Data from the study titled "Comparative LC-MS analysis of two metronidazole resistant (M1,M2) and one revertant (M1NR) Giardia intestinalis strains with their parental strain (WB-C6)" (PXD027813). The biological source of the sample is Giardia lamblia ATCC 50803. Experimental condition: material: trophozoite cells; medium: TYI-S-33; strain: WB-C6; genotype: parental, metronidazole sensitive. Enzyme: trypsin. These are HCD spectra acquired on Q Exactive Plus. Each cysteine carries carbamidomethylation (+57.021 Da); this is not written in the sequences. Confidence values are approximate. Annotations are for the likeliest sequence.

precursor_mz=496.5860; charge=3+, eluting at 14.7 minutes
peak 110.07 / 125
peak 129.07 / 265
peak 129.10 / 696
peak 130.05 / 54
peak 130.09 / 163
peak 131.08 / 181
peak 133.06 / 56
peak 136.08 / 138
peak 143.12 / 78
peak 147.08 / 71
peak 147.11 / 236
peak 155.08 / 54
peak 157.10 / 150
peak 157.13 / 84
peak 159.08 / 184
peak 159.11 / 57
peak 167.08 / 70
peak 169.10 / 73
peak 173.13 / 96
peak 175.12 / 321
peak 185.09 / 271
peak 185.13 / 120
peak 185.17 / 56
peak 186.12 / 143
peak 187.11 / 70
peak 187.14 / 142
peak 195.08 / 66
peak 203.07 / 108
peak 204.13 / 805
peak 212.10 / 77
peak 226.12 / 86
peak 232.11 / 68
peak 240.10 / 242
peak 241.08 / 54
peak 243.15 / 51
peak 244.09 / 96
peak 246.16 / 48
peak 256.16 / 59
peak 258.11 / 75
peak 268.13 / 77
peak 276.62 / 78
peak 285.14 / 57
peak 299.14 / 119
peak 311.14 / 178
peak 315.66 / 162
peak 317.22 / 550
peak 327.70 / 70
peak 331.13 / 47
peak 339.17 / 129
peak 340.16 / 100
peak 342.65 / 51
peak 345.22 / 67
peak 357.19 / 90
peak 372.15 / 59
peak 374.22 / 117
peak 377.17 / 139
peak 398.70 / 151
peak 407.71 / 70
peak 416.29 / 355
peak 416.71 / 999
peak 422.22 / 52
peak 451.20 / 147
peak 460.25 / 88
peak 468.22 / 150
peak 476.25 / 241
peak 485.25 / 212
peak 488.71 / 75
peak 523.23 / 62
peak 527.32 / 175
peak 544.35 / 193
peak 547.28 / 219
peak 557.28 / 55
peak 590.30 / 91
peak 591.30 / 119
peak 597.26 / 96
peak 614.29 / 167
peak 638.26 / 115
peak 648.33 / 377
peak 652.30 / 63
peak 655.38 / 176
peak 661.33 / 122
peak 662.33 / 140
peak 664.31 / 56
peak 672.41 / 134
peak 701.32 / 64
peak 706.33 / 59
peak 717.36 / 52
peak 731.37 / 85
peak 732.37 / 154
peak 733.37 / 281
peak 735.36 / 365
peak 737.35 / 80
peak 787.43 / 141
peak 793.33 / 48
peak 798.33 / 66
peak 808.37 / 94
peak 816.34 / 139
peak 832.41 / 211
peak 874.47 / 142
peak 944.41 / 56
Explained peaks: 129.10 y1-H2O; 130.09 y1-NH3; 147.11 y1; 159.11 y3^2; 186.12 y2-H2O; 187.11 y2-NH3; 204.13 y2; 226.12 b2-NH3; 243.15 b2; 299.14 b5-NH3^2; 317.22 y3; 331.13 internal-SDQ; 340.16 b3-NH3; 342.65 b6-NH3^2; 357.19 b3; 372.15 internal-NQE; 416.29 y4; 468.22 b4-NH3; 485.25 b4; 527.32 y5-NH3; 544.35 y5; 557.28 y10-H2O^2; 597.26 b5-NH3; 614.29 b5; 655.38 y6-NH3; 672.41 y6; 701.32 b6; 787.43 y7; 798.33 b7-H2O; 816.34 b7; 874.47 y8; 944.41 b8
Plausible peptides:
  KNNQESDQQVLGK: 99%
Molecular formula: C60H102N20O24; Precursor mass error: -0.9 ppm; Protein match: proline--tRNA ligase (GL50803_0015983, A8BR89); Taxon: Giardia intestinalis; Observed mass: 1486.736 Da